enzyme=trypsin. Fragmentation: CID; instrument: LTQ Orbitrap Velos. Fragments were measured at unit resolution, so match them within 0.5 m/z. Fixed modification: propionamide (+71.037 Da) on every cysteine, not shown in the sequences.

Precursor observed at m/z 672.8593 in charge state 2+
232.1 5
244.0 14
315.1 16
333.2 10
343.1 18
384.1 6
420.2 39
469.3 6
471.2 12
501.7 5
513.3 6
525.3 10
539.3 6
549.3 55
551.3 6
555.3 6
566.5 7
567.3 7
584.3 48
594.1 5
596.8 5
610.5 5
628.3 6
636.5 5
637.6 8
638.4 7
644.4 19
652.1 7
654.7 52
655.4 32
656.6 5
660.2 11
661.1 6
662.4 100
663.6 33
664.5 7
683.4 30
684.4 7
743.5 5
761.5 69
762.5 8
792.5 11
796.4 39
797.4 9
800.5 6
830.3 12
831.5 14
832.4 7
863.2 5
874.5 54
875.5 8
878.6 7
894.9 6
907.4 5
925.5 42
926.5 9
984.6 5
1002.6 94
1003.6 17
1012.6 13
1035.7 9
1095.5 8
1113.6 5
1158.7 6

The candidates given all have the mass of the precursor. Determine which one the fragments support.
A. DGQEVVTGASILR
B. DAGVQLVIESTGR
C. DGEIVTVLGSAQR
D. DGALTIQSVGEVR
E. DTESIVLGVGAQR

Which one? B, DAGVQLVIESTGR. How many b and y ions match? 1 for A, 20 for B, 1 for C, 2 for D and 0 for E.

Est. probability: 99%
Explained peaks:
* 662.4 = y6
* 1002.6 = y9
* 761.5 = y7
* 549.3 = y5
* 874.5 = y8
* 584.3 = b6
* 925.5 = b9
* 420.2 = y4
* 796.4 = b8
* 663.6 = y6 13C
* 683.4 = b7
* 644.4 = y6-H2O
* 343.1 = b4
* 1003.6 = y9 13C
* 315.1 = a4 or y3-H2O
* 244.0 = b3
* 1012.6 = b10
* 471.2 = b5
* 333.2 = y3
* 926.5 = b9 13C
* 797.4 = b8 13C
* 1095.5 = b11-H2O
* 762.5 = y7 13C
* 875.5 = y8 13C
* 567.3 = b6-NH3
* 684.4 = b7 13C
* 1158.7 = y11
* 551.3 = y10++
* 743.5 = y7-H2O
* 232.1 = y2
* 1113.6 = b11
* 907.4 = b9-H2O